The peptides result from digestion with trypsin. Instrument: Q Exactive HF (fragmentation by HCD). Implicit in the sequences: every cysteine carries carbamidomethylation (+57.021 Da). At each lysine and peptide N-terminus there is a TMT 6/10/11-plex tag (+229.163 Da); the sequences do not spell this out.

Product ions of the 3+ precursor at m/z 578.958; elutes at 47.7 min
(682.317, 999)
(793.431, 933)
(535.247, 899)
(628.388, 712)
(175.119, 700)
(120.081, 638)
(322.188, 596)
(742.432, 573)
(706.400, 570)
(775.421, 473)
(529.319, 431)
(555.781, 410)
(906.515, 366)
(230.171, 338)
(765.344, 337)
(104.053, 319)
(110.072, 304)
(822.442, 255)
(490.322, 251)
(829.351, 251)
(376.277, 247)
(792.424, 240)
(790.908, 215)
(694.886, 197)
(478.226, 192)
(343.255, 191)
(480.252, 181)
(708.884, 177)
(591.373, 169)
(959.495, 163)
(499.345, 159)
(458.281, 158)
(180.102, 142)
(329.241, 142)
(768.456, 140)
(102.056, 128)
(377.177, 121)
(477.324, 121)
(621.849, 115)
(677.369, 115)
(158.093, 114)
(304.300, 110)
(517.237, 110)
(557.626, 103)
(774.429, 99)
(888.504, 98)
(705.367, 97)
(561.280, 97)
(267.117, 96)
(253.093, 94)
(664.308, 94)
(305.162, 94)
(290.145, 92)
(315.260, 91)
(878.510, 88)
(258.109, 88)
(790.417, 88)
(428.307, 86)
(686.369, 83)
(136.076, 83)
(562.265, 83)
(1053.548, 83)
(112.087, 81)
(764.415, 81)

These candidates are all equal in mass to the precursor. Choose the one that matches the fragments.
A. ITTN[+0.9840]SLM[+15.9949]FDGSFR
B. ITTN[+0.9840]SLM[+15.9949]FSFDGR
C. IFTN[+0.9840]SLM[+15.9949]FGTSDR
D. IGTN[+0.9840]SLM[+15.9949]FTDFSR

IFTN[+0.9840]SLM[+15.9949]FGTSDR, labeled C.

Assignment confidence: very high, 99%
What each peak is:
- imm. M, 104.053
- imm. R-NH3, 112.087
- imm. F, 120.081
- y1-NH3, 158.093
- y1, 175.119
- whole tag, 230.171
- y2, 290.145
- a1, 315.260
- b1, 343.255
- y3, 377.177
- y4, 478.226
- b2, 490.322
- y5-H2O, 517.237
- y5, 535.247
- p-CH4SO³⁺, 557.626
- b3, 591.373
- y6-H2O, 664.308
- y6, 682.317
- b4, 706.400
- b5-H2O, 775.421
- b5, 793.431
- y7, 829.351
- b6-H2O, 888.504
- b6, 906.515
- b7, 1053.548